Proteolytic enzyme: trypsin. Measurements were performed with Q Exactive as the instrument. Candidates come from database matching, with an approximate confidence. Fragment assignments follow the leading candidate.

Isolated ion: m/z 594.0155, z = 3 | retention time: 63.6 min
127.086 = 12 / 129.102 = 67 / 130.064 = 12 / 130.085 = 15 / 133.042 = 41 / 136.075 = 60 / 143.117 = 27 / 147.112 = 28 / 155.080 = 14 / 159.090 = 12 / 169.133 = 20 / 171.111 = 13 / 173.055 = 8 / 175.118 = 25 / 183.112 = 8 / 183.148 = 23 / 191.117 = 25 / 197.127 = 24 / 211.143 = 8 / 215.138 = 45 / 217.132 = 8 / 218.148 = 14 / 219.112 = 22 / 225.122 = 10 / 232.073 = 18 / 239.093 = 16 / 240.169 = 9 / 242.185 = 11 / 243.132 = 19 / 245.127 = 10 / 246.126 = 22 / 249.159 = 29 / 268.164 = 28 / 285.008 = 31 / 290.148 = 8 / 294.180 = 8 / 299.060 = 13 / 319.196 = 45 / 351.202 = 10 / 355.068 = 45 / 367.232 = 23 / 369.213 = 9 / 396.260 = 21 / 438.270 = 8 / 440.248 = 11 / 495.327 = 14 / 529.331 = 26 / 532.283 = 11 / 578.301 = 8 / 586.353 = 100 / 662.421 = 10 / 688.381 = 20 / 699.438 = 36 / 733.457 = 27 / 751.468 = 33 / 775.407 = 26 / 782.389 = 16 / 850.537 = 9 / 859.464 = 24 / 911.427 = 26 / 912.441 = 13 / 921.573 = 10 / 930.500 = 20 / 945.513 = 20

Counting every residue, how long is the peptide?
17 residues in total.

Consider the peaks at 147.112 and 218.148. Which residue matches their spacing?
They sit 71.036 apart, and that matches alanine (A) (residue mass 71.037).

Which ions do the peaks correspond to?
[(147.112, "y1"), (218.148, "y2"), (319.196, "y3"), (529.331, "y5"), (586.353, "y6"), (699.438, "y7"), (859.464, "y8"), (930.500, "y9"), (243.132, "b2"), (751.468, "b7"), (850.537, "b8"), (921.573, "b9"), (129.102, "y1-H2O"), (130.085, "y1-NH3"), (225.122, "b2-H2O"), (662.421, "b6-H2O"), (733.457, "b7-H2O"), (367.232, "b7-H2O++"), (215.138, "a2"), (268.164, "int(PVA)"), (369.213, "int(GPIT)"), (396.260, "int(KPVA)"), (438.270, "int(PVAVA)"), (133.042, "Imm-C(cam)")]

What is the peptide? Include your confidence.
ELLKPVAVAC(cam)IGPITAK [firm]

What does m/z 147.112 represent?
m/z 147.112 is labelled y1, which refers to the last residue (K), charge 1+.